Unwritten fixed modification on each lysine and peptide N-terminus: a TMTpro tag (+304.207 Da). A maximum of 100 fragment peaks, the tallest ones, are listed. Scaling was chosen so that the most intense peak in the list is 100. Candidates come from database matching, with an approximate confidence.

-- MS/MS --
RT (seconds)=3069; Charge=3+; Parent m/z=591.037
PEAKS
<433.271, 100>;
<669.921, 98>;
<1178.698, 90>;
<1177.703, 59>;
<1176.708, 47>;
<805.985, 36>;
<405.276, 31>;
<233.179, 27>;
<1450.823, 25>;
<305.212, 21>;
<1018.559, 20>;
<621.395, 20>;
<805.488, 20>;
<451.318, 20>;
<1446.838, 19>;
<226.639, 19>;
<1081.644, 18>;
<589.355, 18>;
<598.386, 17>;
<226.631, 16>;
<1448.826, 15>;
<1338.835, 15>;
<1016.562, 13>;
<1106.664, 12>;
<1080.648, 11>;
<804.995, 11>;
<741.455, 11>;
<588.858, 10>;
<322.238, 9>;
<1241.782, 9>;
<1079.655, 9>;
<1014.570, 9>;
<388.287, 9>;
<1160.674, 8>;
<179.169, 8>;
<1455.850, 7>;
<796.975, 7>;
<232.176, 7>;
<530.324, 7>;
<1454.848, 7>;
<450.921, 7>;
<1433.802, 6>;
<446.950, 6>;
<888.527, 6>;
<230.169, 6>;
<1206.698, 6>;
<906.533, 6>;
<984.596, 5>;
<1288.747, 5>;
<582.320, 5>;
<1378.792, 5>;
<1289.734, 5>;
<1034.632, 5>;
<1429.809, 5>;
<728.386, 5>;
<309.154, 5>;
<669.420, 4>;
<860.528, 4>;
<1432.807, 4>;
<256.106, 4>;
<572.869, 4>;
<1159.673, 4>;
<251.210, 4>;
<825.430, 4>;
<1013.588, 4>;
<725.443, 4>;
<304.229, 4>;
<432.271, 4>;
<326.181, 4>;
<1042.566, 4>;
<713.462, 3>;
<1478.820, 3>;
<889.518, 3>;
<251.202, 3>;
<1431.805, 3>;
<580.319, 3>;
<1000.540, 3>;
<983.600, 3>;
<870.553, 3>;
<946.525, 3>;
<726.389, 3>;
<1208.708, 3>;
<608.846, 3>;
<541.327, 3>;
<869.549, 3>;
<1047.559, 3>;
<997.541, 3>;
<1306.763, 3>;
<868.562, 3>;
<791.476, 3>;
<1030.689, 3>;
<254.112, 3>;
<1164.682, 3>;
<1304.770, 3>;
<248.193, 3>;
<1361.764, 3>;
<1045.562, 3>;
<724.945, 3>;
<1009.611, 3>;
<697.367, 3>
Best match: QPPNKFK - secure, 99%
Calculated mass: 1770.0974 Da; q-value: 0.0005; Neutral mass: 1770.089 Da; Residues the ladder does not order: none
Peak annotations: tag ion 305.212; int. PPN 309.154; a1 405.276; b1 433.271; y6+++ 446.950; y1 451.318; b2 530.324; y4++ 572.869; y2 598.386; y5++ 621.395; y6++ 669.921; int. PPNK 741.455; int. PNKF 791.476; int. PPNKF 888.527; y3 1030.689; y5 1241.782; y6 1338.835

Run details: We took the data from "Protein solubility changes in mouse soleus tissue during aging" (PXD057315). organism=Mus musculus. The sample: run type: fraction series; material: soleus muscle; fraction: 30. Proteolysis was carried out with trypsin. The spectra come from Orbitrap Exploris 480, and fragmentation was by HCD.